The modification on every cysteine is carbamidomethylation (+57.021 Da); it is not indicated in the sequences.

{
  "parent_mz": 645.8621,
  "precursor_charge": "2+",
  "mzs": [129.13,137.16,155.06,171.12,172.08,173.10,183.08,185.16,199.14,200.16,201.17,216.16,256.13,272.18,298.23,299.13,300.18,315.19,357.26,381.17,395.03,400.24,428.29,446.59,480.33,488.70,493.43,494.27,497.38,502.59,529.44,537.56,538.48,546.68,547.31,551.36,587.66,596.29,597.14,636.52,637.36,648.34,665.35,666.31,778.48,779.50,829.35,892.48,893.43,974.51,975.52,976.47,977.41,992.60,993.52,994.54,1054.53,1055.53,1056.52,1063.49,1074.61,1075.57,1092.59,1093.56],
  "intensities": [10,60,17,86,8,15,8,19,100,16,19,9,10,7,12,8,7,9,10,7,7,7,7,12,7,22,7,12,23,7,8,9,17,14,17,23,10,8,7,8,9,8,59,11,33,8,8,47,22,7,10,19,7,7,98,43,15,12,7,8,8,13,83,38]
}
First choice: VVVTNLNGHTAR[+10.0083]
Probability: 99%
Next best: none found
PTMs: a heavy SILAC label on R12
Theoretical neutral mass: 1289.7080 Da
Intensity explained: 65%
Bond coverage: 11 of 11
Source protein: Elongator complex protein 2 (ELP2, Q6IA86)
Position in protein: 49-60
Species: Homo sapiens
Neutral mass: 1289.710 Da
Residues the ladder does not order: none
Ions assigned: a2 171.12 | y1 185.16 | b2 199.14 | y2 256.13 | b3 298.23 | y3 357.26 | b4-H2O 381.17 | y4 494.27 | y9++ 497.38 | y5 551.36 | y11++ 596.29 | y6-NH3 648.34 | y6 665.35 | y6 isotope 666.31 | y7 778.48 | y8 892.48 | y8 isotope 893.43 | y9-H2O 975.52 | y9-NH3 976.47 | y9-NH3 isotope 977.41 | y9 993.52 | y9 isotope 994.54 | y10-H2O 1074.61 | y10-NH3 1075.57 | y10 1092.59 | y10 isotope 1093.56

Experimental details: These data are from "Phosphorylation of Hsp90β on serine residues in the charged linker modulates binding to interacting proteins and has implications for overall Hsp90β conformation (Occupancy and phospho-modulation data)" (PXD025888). Organism: Homo sapiens. The experiment used Orbitrap Fusion as its mass spectrometer. Fragment tolerance: 0.5 m/z.